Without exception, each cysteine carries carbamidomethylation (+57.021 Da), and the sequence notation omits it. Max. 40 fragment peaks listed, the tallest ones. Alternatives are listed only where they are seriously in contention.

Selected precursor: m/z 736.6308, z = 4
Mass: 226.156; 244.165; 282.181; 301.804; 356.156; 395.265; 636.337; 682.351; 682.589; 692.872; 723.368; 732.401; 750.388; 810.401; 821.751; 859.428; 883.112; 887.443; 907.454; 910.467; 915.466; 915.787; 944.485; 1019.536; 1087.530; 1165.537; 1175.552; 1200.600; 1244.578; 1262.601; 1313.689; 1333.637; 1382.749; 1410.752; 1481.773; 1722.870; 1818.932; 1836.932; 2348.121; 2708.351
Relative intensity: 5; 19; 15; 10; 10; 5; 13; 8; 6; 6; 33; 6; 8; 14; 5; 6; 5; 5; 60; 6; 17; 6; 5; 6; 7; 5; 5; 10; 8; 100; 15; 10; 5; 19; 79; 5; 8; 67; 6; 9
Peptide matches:
- LSPALIAEHGKDIQHAPGSNPSSGFSTPK	0.90
Mods: none; Precursor mass error: +1.9 ppm; Explained intensity: 48%; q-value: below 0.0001; Observed mass: 2942.494 Da; Order not shown by the fragments: L1-H15, G18-N20, G24-T27, P28-K29
Fragment matches:
y2+	244.165
y6+	636.337
y7+	723.368
y8+	810.401
y9+	907.454
y12+	1165.537
y13+	1262.601
y14+	1333.637
y2-H2O+	226.156
y13-H2O+	1244.578
b18-NH3+	1818.932
int PAL	282.181
int PGSN	356.156
int PALI	395.265

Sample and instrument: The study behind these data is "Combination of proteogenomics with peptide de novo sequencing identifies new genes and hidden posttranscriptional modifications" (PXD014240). This sample is of Sordaria macrospora origin. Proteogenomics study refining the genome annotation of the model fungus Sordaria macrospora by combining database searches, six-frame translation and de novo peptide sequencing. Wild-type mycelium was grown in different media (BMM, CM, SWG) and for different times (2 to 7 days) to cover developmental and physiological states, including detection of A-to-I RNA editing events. Sample details: strain: R19027 (wild type); genotype: wild type; genome: PRJNA391581; material: mycelium; time: 7 days; medium: BMM liquid medium; method: trypsin digestion, pH 8. Enzyme used for proteolysis: trypsin.